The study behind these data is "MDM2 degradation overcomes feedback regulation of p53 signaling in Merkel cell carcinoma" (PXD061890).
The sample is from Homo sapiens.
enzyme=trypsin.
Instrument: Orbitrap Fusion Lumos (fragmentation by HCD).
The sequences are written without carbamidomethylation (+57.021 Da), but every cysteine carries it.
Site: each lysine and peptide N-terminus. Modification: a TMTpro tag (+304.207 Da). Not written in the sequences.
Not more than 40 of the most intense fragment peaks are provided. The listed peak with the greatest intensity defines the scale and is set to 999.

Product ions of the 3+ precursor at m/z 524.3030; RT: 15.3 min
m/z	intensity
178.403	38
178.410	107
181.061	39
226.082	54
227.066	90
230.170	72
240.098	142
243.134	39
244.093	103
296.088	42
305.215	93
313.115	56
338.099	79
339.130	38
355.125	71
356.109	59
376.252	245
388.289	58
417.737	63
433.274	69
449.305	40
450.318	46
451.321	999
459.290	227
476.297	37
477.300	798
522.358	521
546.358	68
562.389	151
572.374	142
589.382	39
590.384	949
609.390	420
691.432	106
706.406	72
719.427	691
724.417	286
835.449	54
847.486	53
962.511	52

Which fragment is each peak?
m/z 243.134: internal-LE
m/z 244.093: internal-QD
m/z 305.215: intact tag
m/z 376.252: b1
m/z 417.737: y5-18^2+
m/z 449.305: a2
m/z 451.321: y1
m/z 459.290: b2-18
m/z 477.300: b2
m/z 522.358: y2
m/z 562.389: a3
m/z 572.374: b3-18
m/z 590.384: b3
m/z 609.390: y3
m/z 691.432: a4
m/z 706.406: y4-18
m/z 719.427: b4
m/z 724.417: y4
m/z 835.449: y5-17
m/z 847.486: b5
m/z 962.511: b6

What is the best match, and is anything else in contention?
ATLEQDSAK
Match confidence: very high, 99%
Could also be: -

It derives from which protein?
Early endosome antigen 1 (EEA1, Q15075), residues 1085 to 1093.

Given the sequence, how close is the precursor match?
Referenced to the computed m/z of 524.3026, the error is +0.8 ppm.

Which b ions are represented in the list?
b1, b2, b3, b4, b5 and b6.